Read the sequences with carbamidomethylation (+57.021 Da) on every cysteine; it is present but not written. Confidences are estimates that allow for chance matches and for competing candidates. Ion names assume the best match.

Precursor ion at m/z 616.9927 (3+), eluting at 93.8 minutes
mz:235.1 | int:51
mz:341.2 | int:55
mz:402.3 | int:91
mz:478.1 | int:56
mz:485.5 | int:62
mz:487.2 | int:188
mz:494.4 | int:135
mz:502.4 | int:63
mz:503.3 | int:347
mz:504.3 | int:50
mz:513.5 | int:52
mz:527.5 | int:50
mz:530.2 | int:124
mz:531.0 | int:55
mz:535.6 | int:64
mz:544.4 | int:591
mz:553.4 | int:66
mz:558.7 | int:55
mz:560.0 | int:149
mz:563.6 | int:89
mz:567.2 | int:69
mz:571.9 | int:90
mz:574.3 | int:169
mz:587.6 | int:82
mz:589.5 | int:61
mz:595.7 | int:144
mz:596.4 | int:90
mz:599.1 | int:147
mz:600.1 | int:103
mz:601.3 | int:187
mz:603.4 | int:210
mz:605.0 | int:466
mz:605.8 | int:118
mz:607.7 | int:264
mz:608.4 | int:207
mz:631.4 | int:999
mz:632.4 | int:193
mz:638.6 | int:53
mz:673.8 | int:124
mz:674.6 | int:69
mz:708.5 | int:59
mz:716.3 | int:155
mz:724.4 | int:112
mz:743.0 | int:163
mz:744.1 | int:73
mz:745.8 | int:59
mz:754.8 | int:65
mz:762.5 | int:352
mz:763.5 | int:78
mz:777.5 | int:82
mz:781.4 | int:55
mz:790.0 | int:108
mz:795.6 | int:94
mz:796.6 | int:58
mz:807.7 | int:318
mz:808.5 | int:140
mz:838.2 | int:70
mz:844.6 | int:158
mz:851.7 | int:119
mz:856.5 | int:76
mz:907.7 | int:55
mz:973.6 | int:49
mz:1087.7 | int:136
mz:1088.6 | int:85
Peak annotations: 402.3 (y3 +NIR), 503.3 (y4 +T), 574.3 (y5 +A), 631.4 (y6 +G), 762.5 (y7 +M), 754.8 (y13²⁺), 341.2 (b3 +KVI), 603.4 (b5 +DF), 844.6 (b7 +LQ), 1087.7 (b9 +NE), 544.4 (b9²⁺), 638.6 (b11²⁺ +MG), 673.8 (b12²⁺ +A), 724.4 (b13²⁺ +T), 781.4 (b14²⁺ +N), 838.2 (b15²⁺ +I), 494.4 (y9-H2O²⁺), 504.3 (y4 M+1), 632.4 (y6 M+1), 763.5 (y7 M+1), 1088.6 (b9 M+1)
Ranked matches:
1) KVIDFLQNEMGATNIR - 99%
Modifications: none
Formula: C80H133N23O25S
Precursor mass error: -0.1 ppm
Share of listed intensity explained: 46%
From protein: Isocitrate dehydrogenase [NADP] (icd, P65099)

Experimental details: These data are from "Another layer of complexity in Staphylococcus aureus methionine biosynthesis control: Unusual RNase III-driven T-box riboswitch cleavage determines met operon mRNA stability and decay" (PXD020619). Species: Staphylococcus aureus subsp. aureus str. Newman. Sample details: strain: Newman; material: cells; medium: chemically defined medium without methionine; treatment: methionine addition after methionine deprivation; dose: 10 mM methionine; time: 240 min after methionine addition; method: Orbitrap Elite, label-free. Digestion: trypsin. Fragmented by CID. Fragments were measured at unit resolution, so match them within 0.5 m/z.